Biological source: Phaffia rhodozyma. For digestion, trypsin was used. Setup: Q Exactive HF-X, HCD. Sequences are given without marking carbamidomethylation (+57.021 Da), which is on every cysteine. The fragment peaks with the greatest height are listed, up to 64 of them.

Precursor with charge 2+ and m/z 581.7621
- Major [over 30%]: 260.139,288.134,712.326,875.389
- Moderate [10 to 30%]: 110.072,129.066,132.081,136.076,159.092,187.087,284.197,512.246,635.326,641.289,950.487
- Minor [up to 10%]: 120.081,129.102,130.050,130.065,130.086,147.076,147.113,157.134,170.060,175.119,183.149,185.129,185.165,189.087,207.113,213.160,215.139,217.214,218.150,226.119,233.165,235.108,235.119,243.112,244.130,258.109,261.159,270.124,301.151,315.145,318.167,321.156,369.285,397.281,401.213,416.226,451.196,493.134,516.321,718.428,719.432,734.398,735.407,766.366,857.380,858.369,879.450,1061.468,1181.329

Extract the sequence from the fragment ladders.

From precursor m/z 581.7621 and charge 2+, the neutral mass comes to 1161.510 Da.

y ladder (C-terminus first), start = water + proton (19.018):
y1 175.119: +156.101 = R
y? 512.246: +337.127 = a gap (residues unknown)
y? 641.289: +129.043 = E
y? 712.326: +71.037 = A
y? 875.389: +163.063 = Y
y? 1061.468: +186.079 = W
Spacing between the final y ion and MH+: 101.05 = T

b ladder from the N-terminus, baseline proton = 1.007:
b2 288.134: +287.127 = perhaps M + R, or T + W (order unknown)
b3 451.196: +163.062 = Y

The steps fix TWYAE(337.127 Da)R, where a mass stands for residues that they leave open.

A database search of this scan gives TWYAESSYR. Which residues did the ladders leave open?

Gap 337.127 -> SSY (337.127)
Calculated mass 1161.509 Da; observed 1161.510 Da.

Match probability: 0.99
Annotated peaks: 136.076 -> immonium Y, 159.092 -> immonium W, 175.119 -> y1, 207.113 -> internal YA-CO, 235.108 -> internal YA, 260.139 -> a2, 270.124 -> b2-H2O, 288.134 -> b2, 321.156 -> y2-NH3, 451.196 -> b3, 512.246 -> y4, 641.289 -> y5, 712.326 -> y6, 857.380 -> y7-H2O, 858.369 -> y7-NH3, 875.389 -> y7, 1061.468 -> y8